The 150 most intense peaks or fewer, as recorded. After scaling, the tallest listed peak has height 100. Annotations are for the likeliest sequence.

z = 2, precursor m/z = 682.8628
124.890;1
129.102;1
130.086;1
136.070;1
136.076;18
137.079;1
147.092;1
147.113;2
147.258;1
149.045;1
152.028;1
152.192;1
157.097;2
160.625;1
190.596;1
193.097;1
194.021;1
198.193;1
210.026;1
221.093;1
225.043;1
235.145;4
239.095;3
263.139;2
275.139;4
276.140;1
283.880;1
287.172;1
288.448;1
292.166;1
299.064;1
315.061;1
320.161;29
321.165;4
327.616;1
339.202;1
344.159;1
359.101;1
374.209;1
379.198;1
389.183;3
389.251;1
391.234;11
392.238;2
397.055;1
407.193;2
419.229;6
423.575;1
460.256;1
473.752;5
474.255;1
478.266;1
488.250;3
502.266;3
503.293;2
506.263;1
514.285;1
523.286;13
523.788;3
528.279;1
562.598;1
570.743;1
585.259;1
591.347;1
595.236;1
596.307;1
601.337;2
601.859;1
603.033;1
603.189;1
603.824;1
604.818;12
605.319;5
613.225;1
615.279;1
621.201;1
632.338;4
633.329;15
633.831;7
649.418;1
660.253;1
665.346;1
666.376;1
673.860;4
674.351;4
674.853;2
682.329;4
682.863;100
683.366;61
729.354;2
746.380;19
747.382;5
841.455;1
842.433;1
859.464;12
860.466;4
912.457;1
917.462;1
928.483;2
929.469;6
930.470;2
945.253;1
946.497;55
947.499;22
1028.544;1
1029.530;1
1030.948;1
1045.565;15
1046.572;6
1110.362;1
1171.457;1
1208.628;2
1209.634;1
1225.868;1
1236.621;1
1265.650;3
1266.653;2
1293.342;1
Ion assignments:
| m/z | ion |
|---|---|
| 147.113 | y1+ +K |
| 389.251 | y3+ +NK |
| 503.293 | y4+ +N |
| 632.338 | y5+ +E |
| 746.380 | y6+ +N |
| 859.464 | y7+ +I |
| 946.497 | y8+ +S |
| 473.752 | y8++ |
| 1045.565 | y9+ +V |
| 523.286 | y9++ |
| 1208.628 | y10+ +Y |
| 604.818 | y10++ |
| 1265.650 | y11+ +G |
| 633.329 | y11++ |
| 157.097 | b2+ +VG |
| 320.161 | b3+ +Y |
| 419.229 | b4+ +V |
| 506.263 | b5+ +S |
| 130.086 | y1-NH3+ |
| 729.354 | y6-NH3+ |
| 841.455 | y7-H2O+ |
| 842.433 | y7-NH3+ |
| 928.483 | y8-H2O+ |
| 929.469 | y8-NH3+ |
| 1028.544 | y9-NH3+ |
| 514.285 | y9-H2O++ |
| 596.307 | y10-NH3++ |
| 488.250 | b5-H2O+ |
| 601.337 | b6-H2O+ |
| 129.102 | a2+ |
| 292.166 | a3+ |
| 391.234 | a4+ |
| 478.266 | a5+ |
| 673.860 | parent-H2O++ |
| 674.351 | parent-NH3++ |
| 682.863 | parent++ |
| 193.097 | int. GY-CO |
| 221.093 | int. GY |
| 235.145 | int. YV-CO |
| 263.139 | int. YV |
| 407.193 | int. GYVS |
| 136.076 | imm Y |
| 137.079 | imm Y iso1 |
| 321.165 | b3+ iso1 |
| 392.238 | a4+ iso1 |
| 474.255 | y8++ iso1 |
| 523.788 | y9++ iso1 |
| 605.319 | y10++ iso1 |
| 633.831 | y11++ iso1 |
| 674.853 | parent-NH3++ iso1 |
| 683.366 | parent++ iso1 |
| 747.382 | y6+ iso1 |
| 860.466 | y7+ iso1 |
| 930.470 | y8-NH3+ iso1 |
| 947.499 | y8+ iso1 |
| 1046.572 | y9+ iso1 |
| 1209.634 | y10+ iso1 |
| 1266.653 | y11+ iso1 |
Likeliest peptide: VGYVSINENNKK [very high, 99%]
Mods: none
Theoretical neutral mass: 1363.7096 Da
Mass error: +1.1 ppm
Intensity explained: 89%
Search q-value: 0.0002
Protein match: Reductive dehalogenase (CVH13_01062, A0A2J1DWK1)
Residues: 193-204
Species: Dehalococcoides mccartyi
Precursor neutral mass: 1363.711 Da

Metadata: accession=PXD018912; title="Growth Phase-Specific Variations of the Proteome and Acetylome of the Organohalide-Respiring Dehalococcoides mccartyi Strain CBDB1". Sample source (organism): Dehalococcoides mccartyi CBDB1. Enzyme: trypsin.